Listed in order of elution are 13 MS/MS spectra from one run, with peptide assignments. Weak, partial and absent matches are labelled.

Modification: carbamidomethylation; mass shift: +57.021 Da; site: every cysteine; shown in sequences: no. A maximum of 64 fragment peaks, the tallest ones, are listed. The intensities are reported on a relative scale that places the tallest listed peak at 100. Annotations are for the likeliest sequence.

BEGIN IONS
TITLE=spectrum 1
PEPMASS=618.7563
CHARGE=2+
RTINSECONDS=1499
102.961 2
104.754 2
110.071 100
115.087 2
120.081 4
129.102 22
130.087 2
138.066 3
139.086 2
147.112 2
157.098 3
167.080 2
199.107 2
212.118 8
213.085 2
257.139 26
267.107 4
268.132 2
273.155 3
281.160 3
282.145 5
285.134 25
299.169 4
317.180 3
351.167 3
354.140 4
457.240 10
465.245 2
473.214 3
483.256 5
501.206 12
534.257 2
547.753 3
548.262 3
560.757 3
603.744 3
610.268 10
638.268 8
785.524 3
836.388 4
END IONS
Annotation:
  147.112 y1
  285.134 b2
  501.206 b4
  638.268 b5
  129.102 y1-H2O
  130.087 y1-NH3
  317.180 y3-H3PO4
  257.139 a2
  473.214 a4
  267.107 int EH
  354.140 int SEH
  110.071 immonium H
  120.081 immonium F
Match: HFSEHPSTS[+79.9663]K [low, 40%]; or HFSEHPS[+79.9663]TSK [very low, 30%]; or HFSEHPST[+79.9663]SK [very low, 25%]
The fragments leave the site open.

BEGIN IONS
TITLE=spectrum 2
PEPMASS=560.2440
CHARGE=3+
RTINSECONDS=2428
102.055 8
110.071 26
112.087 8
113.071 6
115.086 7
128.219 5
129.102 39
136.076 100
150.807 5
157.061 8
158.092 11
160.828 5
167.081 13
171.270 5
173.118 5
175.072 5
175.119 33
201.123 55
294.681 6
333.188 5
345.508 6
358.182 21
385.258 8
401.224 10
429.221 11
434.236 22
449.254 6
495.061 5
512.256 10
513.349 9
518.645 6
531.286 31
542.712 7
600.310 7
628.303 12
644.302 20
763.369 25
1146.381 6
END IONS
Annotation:
  175.119 y1
  333.188 y3
  434.236 y4
  531.286 y5
  358.182 b3
  429.221 b4
  644.302 b6
  158.092 y1-NH3
  600.310 y6-H3PO4
  763.369 y7-H3PO4
  512.256 b5-H2O
  401.224 a4
  157.061 int SS-H2O
  175.072 int SS
  112.087 immonium R-NH3
  136.076 immonium Y
Match: RSNATNSSYS[+79.9663]PTTGR [fairly high, 95%]
Mass error: -0.4 ppm

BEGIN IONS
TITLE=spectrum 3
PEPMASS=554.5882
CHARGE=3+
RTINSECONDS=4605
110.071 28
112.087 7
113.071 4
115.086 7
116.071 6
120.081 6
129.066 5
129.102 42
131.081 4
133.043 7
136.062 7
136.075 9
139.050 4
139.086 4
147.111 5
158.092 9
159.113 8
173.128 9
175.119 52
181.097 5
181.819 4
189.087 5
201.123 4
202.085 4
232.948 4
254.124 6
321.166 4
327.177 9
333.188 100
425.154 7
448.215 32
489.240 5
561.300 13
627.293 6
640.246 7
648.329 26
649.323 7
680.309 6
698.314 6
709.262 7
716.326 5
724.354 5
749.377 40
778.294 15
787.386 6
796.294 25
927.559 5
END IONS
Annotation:
  175.119 y1
  333.188 y3
  448.215 y4
  561.300 y5
  648.329 y6
  749.377 y7
  425.154 b3
  640.246 b6
  158.092 y1-NH3
  327.177 b3-H3PO4
  709.262 b7-H2O
  716.326 b8-H3PO4
  796.294 b8-H2O
  173.128 int VT-CO
  189.087 int TS
  201.123 int VT
  112.087 immonium R-NH3
Match: S[+79.9663]RTASGSSVTSLDGTR [low, 50%]; or SRT[+79.9663]ASGSSVTSLDGTR [very low, 35%]; or SRTAS[+79.9663]GSSVTSLDGTR [very low, 10%]
The fragments leave the site open.

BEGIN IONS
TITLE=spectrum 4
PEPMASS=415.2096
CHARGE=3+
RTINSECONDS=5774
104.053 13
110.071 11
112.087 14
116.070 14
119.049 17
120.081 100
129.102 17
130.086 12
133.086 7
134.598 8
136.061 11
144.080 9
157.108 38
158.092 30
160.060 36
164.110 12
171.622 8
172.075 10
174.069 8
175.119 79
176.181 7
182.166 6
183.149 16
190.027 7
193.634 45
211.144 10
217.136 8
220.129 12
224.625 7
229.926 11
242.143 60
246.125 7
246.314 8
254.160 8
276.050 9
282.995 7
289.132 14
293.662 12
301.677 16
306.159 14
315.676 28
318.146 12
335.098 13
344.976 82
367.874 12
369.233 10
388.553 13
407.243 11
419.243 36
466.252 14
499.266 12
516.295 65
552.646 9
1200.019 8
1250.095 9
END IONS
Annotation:
  175.119 y1
  306.159 y2
  419.243 y3
  516.295 y4
  157.108 b2++
  158.092 y1-NH3
  289.132 y2-NH3
  499.266 y4-NH3
  242.143 b4-H3PO4++
  315.676 b5-H3PO4++
  183.149 int PL-CO
  211.144 int PL
  104.053 immonium M
  112.087 immonium R-NH3
  120.081 immonium F
Match: RRTS[+79.9663]FPLMR [medium, 70%]; or RRT[+79.9663]SFPLMR [very low, 30%]
The fragments leave the site open.

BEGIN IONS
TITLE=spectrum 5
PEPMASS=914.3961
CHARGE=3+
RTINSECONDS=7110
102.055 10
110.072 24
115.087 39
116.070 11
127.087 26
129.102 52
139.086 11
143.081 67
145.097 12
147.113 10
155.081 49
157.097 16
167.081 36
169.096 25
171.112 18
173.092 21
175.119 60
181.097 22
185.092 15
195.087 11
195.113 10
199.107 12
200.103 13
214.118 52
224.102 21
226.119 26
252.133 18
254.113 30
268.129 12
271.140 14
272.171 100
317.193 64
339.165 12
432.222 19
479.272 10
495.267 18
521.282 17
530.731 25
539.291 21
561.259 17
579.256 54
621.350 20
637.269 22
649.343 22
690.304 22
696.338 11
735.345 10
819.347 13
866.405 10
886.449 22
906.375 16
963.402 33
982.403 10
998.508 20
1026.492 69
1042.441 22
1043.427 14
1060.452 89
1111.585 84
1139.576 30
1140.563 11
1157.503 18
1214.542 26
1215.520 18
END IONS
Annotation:
  175.119 y1
  272.171 y2
  637.269 y5
  982.403 y10
  1157.503 y23++
  173.092 b2
  1026.492 b11
  1139.576 b12
  539.291 y5-H3PO4
  906.375 y18-H2O++
  155.081 b2-H2O
  226.119 b3-H2O
  145.097 a2
  1111.585 a12
Match: ATASPRPSSGNIPSS[+79.9663]PTASGGGSPTS[+79.9663]PR [very low, 30%]; or ATASPRPSSGNIPSSPTASGGGS[+79.9663]PTS[+79.9663]PR [very low, 15%]; or ATASPRPSSGNIPSSPTAS[+79.9663]GGGSPTS[+79.9663]PR [very low, 15%]; or ATASPRPSSGNIPSSPT[+79.9663]ASGGGSPTS[+79.9663]PR [very low, 10%]; or other [very low, 30%]
The fragments leave the site open.
Looks chimeric with: AAAAGLGHPAS[+79.9663]PGGSEDGPPGSEEEDAAR [z=3] - b2 143.081, b3 214.118, y3 317.193, y4 432.222, y5 561.259, b8 649.343, y6 690.304, y7 819.347, y9 963.402, y10 1060.452

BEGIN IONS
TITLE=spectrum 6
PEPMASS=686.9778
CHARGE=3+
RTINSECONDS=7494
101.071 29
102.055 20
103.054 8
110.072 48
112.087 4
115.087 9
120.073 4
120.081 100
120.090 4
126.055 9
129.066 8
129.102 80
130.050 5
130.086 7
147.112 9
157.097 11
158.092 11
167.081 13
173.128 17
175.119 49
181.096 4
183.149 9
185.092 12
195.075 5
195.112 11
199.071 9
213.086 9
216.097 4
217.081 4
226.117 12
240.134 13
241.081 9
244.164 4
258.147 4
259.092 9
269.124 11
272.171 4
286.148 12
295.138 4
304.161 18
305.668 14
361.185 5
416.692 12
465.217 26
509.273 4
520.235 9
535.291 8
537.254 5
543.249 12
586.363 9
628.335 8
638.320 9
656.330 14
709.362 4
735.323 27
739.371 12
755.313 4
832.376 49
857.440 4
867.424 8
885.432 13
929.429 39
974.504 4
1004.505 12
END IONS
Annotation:
  175.119 y1
  304.161 y2
  520.235 y4
  735.323 y6
  832.376 y7
  416.692 y7++
  929.429 y8
  465.217 y8++
  286.148 b2
  158.092 y1-NH3
  269.124 b2-NH3
  543.249 b5-H3PO4
  656.330 b6-H3PO4
  885.432 b8-H3PO4
  102.055 a1
  157.097 int PS-CO
  167.081 int PS-H2O
  185.092 int PS
  195.112 int PP
  199.071 int SE-H2O
  216.097 int SQ
  217.081 int SE
  241.081 int EE-H2O
  259.092 int EE
  101.071 immonium Q
  112.087 immonium R-NH3
  120.081 immonium F
Match: ERTSS[+79.9663]LTQFPPSQSEER [very low, 35%]; or ERTS[+79.9663]SLTQFPPSQSEER [very low, 30%]; or ERTSSLT[+79.9663]QFPPSQSEER [very low, 25%]; or ERT[+79.9663]SSLTQFPPSQSEER [very low, 15%]
The fragments leave the site open.

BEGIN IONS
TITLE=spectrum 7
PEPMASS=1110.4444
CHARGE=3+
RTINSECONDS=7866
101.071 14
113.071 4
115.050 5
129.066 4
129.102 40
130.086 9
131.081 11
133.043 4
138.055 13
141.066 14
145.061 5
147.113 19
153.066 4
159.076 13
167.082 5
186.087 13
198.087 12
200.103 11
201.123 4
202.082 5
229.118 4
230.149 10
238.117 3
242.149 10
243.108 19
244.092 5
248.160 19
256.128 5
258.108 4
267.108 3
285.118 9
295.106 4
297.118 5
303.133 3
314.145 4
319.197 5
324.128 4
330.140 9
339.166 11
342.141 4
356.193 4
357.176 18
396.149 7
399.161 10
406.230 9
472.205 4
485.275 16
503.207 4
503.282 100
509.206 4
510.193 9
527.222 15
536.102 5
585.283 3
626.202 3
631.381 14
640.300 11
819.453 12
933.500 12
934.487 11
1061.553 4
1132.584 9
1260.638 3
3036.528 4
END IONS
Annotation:
  147.113 y1
  248.160 y2
  319.197 y3
  406.230 y4
  503.282 y5
  631.381 y6
  819.453 y8
  933.500 y9
  1061.553 y10
  1132.584 y11
  1260.638 y13
  159.076 b2
  303.133 b4
  129.102 y1-H2O
  130.086 y1-NH3
  230.149 y2-H2O
  485.275 y5-H2O
  141.066 b2-H2O
  198.087 b3-H2O
  285.118 b4-H2O
  342.141 b5-H2O
  399.161 b6-H2O
  527.222 b7-H2O
  640.300 b8-H2O
  131.081 a2
  115.050 int GG
  129.066 int GA
  145.061 int GS
  186.087 int GQ
  200.103 int AQ
  201.123 int DL-CO
  202.082 int NS
  229.118 int DL
  238.117 int PSA-H2O
  242.149 int QL
  243.108 int QN
  244.092 int QD
  256.128 int PSA
  258.108 int EGA
  314.145 int AQN
  330.140 int QNS
  356.193 int GGQL
  357.176 int LQD
  472.205 int QDLD
  101.071 immonium Q
  133.043 immonium C(cam)
Match: GTGSGGQLQDLDCSS[+79.9663]S[+79.9663]DDEGAAQNSTKPSATK [very low, 20%]; or GTGSGGQLQDLDCS[+79.9663]SS[+79.9663]DDEGAAQNSTKPSATK [very low, 20%]; or GTGSGGQLQDLDCS[+79.9663]S[+79.9663]SDDEGAAQNSTKPSATK [very low, 15%]; or GTGS[+79.9663]GGQLQDLDCSSS[+79.9663]DDEGAAQNSTKPSATK [very low, 10%]; or other [very low, 35%]
The fragments leave the site open.

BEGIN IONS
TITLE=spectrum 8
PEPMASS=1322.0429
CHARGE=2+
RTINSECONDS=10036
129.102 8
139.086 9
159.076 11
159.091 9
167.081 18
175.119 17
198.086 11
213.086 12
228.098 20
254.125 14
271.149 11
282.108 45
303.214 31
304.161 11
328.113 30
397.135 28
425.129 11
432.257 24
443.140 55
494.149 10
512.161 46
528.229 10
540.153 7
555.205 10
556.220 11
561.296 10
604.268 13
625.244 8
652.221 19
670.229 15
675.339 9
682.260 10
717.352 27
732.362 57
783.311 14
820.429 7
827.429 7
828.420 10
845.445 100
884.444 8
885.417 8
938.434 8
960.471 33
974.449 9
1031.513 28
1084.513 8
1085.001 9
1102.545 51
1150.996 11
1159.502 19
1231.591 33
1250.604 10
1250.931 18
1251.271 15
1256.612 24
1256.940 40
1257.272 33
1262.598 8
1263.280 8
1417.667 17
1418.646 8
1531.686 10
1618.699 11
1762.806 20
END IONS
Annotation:
  303.214 y2
  432.257 y3
  561.296 y4
  675.339 y5
  732.362 y6
  845.445 y7
  960.471 y8
  1031.513 y9
  1102.545 y10
  1231.591 y11
  1417.667 y12
  1531.686 y13
  1762.806 y16
  938.434 y17++
  1159.502 y21++
  159.076 b2
  129.102 y1-H2O
  827.429 y7-H2O
  828.420 y7-NH3
  1150.996 y21-NH3++
  228.098 b3-H3PO4
  555.205 b6-H3PO4
  670.229 b7-H3PO4
  783.311 b8-H3PO4
  213.086 int PD
  328.113 int PDD
  443.140 int PDDD
  556.220 int PDDDL
  159.091 immonium W
Match: SAS[+79.9663]PDDDLGSSNWEAADLGNEERK [fairly high, 95%]
Mass error: -2.2 ppm

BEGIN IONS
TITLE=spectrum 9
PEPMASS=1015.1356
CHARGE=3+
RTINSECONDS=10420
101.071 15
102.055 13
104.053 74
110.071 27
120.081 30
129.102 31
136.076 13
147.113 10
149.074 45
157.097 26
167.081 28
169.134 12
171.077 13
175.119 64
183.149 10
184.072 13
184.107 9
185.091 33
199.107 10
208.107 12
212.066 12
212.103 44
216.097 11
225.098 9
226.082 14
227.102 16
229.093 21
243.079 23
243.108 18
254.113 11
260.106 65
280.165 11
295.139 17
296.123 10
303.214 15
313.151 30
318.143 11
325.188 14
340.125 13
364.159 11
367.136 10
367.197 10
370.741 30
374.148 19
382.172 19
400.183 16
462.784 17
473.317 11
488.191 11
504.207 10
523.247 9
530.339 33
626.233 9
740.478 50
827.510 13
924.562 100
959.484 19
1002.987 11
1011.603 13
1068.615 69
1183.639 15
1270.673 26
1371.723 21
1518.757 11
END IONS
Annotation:
  175.119 y1
  303.214 y2
  473.317 y4
  530.339 y5
  740.478 y7
  370.741 y7++
  827.510 y8
  924.562 y9
  462.784 y9++
  1011.603 y10
  1068.615 y11
  1183.639 y12
  1270.673 y13
  1371.723 y14
  959.484 y19++
  260.106 b2
  374.148 b3
  488.191 b4
  243.079 b2-NH3
  157.097 int PS-CO
  167.081 int PS-H2O
  184.107 int PN-CO
  185.091 int PS
  212.103 int PN
  216.097 int NT
  229.093 int NN
  243.108 int QN
  295.139 int PNT-H2O
  313.151 int PNT
  325.188 int PLGG
  400.183 int SPNT
  101.071 immonium Q
  104.053 immonium M
  120.081 immonium F
Match: MQNNSS[+79.9663]PSISPNTSFTSDGSPSPLGGIKR [medium, 70%]; or MQNNS[+79.9663]SPSISPNTSFTSDGSPSPLGGIKR [very low, 15%]; or MQNNSSPS[+79.9663]ISPNTSFTSDGSPSPLGGIKR [very low, 10%]; or MQNNSSPSIS[+79.9663]PNTSFTSDGSPSPLGGIKR [very low, 5%]
The fragments leave the site open.

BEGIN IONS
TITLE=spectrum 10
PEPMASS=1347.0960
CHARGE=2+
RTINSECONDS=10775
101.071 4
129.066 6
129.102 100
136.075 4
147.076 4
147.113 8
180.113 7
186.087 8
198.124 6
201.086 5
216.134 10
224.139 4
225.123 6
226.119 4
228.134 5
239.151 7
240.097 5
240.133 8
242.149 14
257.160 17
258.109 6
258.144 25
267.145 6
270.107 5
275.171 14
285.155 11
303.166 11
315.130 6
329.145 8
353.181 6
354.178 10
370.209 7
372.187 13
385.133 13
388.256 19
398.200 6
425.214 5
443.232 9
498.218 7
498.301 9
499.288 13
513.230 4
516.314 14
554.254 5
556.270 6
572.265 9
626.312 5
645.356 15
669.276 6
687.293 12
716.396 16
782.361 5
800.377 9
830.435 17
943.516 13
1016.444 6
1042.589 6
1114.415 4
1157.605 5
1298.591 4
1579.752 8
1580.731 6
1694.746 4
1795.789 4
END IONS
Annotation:
  147.113 y1
  275.171 y2
  388.256 y3
  516.314 y4
  645.356 y5
  716.396 y6
  830.435 y7
  943.516 y8
  1042.589 y9
  1157.605 y10
  1579.752 y14
  303.166 b3
  1114.415 b10
  129.102 y1-H2O
  257.160 y2-H2O
  258.144 y2-NH3
  498.301 y4-H2O
  499.288 y4-NH3
  285.155 b3-H2O
  372.187 b4-H3PO4
  572.265 b6-H3PO4
  687.293 b7-H3PO4
  800.377 b8-H3PO4
  1016.444 b10-H3PO4
  147.076 a2
  186.087 int NA
  198.124 int SK-H2O
  201.086 int AE
  216.134 int SK
  228.134 int LN
  240.097 int EQ-H2O
  242.149 int QL
  258.109 int EQ
  315.130 int NAE
  329.145 int AEQ
  370.209 int QLQ
  101.071 immonium Q
  136.075 immonium Y
Match: SSKS[+79.9663]AEDLTDGSYDDVLNAEQLQK [fairly high, 85%]; or SS[+79.9663]KSAEDLTDGSYDDVLNAEQLQK [very low, 5%]
The fragments leave the site open.
Mass error: +0.8 ppm

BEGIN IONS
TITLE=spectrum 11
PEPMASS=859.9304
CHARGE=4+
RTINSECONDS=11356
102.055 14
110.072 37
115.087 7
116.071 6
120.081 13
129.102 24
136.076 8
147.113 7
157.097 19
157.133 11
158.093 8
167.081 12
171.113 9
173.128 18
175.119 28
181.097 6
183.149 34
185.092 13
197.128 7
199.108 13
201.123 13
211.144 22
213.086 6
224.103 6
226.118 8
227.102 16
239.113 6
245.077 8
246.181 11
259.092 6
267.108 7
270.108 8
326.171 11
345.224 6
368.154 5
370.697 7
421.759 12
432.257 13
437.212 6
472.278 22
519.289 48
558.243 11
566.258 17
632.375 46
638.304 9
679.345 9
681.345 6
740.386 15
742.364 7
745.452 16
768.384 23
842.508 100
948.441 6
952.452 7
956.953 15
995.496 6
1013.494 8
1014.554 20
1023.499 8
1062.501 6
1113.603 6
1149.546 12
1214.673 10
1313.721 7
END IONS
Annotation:
  175.119 y1
  345.224 y3
  432.257 y4
  519.289 y5
  632.375 y6
  745.452 y7
  842.508 y8
  421.759 y8++
  1014.554 y10
  1214.673 y12
  1313.721 y13
  185.092 b2
  558.243 b5
  768.384 b7
  952.452 b9
  1023.499 b10
  1062.501 b20++
  158.093 y1-NH3
  167.081 b2-H2O
  224.103 b3-H2O
  1149.546 b12-H3PO4
  956.953 b19-H3PO4++
  1013.494 b20-H3PO4++
  157.097 a2
  740.386 a7
  171.113 int GL
  173.128 int VT-CO
  181.097 int PT-H2O
  183.149 int PL-CO
  199.108 int PT
  201.123 int VT
  211.144 int PL
  213.086 int DP
  239.113 int TH
  267.108 int HE
  270.108 int GDP
  326.171 int DPL
  368.154 int THE
  437.212 int PTTH
  566.258 int PTTHE
  679.345 int PTTHEI
  681.345 int PGCRPL
  102.055 immonium E
  110.072 immonium H
Match: SPGCRPLPSAGS[+79.9663]PTPTTHEIVTVGDPLLSSGLR [medium, 75%]; or SPGCRPLPSAGSPT[+79.9663]PTTHEIVTVGDPLLSSGLR [very low, 15%]
The fragments leave the site open.

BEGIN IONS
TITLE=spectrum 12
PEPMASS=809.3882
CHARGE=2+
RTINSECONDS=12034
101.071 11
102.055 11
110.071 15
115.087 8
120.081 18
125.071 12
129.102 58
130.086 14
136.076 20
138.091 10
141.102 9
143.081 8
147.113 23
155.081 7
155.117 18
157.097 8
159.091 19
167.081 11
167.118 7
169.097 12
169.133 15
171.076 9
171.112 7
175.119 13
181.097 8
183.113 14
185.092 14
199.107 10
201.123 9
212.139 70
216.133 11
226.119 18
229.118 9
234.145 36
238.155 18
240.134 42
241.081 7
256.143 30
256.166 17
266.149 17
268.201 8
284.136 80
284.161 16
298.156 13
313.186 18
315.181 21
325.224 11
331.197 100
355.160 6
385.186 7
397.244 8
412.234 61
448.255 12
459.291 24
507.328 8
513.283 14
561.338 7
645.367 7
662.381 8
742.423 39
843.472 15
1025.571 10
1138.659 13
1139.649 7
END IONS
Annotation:
  147.113 y1
  234.145 y2
  331.197 y3
  459.291 y4
  645.367 y5
  742.423 y6
  843.472 y7
  129.102 y1-H2O
  130.086 y1-NH3
  216.133 y2-H2O
  313.186 y3-H2O
  1025.571 y9-H3PO4
  1138.659 y10-H3PO4
  171.076 b2-H3PO4
  284.161 b3-H3PO4
  397.244 b4-H3PO4
  385.186 int TPW
  412.234 int PWK
  513.283 int TPWK
  159.091 immonium W
Match: TS[+79.9663]IIS[+79.9663]LTPWKPSK [fairly high, 85%]; or T[+79.9663]SIIS[+79.9663]LTPWKPSK [very low, 10%]
The fragments leave the site open.
Mass error: +0.1 ppm

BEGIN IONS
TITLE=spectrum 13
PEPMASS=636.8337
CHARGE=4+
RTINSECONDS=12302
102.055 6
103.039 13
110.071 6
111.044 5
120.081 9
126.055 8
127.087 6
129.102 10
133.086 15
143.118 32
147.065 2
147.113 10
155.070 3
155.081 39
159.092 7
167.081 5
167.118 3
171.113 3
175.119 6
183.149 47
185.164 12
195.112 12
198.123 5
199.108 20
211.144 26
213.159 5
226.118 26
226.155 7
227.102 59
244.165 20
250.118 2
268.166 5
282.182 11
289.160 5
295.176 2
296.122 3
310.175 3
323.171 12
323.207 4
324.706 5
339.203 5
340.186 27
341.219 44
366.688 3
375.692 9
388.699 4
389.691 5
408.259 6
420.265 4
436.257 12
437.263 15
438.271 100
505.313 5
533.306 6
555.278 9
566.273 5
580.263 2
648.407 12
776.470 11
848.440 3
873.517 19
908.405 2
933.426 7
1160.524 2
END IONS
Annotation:
  147.113 y1
  244.165 y2
  341.219 y3
  438.271 y4
  648.407 y6
  324.706 y6++
  776.470 y8
  873.517 y9
  437.263 y9++
  171.113 b2
  268.166 b3
  129.102 y1-H2O
  226.155 y2-H2O
  323.207 y3-H2O
  143.118 a2
  226.118 int PGA
  282.182 int PLA
  323.171 int PGAP
  339.203 int LPGA
  340.186 int PEL
  436.257 int PGAPL
  533.306 int PGAPLP
  555.278 int PLATGD
  102.055 immonium E
Match: GIPLATGDTS[+79.9663]PEPELLPGAPLPPPK [medium, 70%]; or GIPLATGDT[+79.9663]SPEPELLPGAPLPPPK [very low, 10%]; or GIPLAT[+79.9663]GDTSPEPELLPGAPLPPPK [very low, 10%]
The fragments leave the site open.

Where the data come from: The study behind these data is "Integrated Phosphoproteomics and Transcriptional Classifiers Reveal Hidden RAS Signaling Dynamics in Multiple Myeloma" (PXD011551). This one is from Homo sapiens. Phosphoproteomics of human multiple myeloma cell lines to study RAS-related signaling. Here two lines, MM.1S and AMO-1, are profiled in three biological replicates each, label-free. Sample conditions: health: multiple myeloma; strain: MM.1S; extract: phosphopeptide enrichment (Fe3+-IMAC). Proteolytic enzyme: trypsin. Mass spectrometer: Q Exactive Plus. Fragmentation method: HCD.